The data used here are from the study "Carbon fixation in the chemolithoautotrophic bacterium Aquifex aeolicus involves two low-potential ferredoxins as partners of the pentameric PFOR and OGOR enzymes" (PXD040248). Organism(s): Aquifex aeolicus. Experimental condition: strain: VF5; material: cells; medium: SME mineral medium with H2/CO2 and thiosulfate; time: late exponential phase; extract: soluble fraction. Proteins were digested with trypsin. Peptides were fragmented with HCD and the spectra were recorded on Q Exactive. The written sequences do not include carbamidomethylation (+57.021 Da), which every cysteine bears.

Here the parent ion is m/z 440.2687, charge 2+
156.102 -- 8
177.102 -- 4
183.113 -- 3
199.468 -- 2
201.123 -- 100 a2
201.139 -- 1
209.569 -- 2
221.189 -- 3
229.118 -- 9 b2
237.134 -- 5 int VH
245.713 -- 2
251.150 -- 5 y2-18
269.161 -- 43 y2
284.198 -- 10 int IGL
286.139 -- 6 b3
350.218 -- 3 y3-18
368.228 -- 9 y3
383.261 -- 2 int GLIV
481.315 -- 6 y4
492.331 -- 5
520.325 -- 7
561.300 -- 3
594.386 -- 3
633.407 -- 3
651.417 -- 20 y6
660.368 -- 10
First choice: DIGLIVHL
Reliability: 99%
Formula: C41H70N10O11; Theoretical neutral mass: 878.5226 Da; Explained intensity: 79%; From protein: 2-amino-3,7-dideoxy-D-threo-hept-6-ulosonate synthase (aroA', O67506); Location: 72-79; Neutral mass: 878.523 Da; Residues whose order the peaks leave open: D1-I2, H7-L8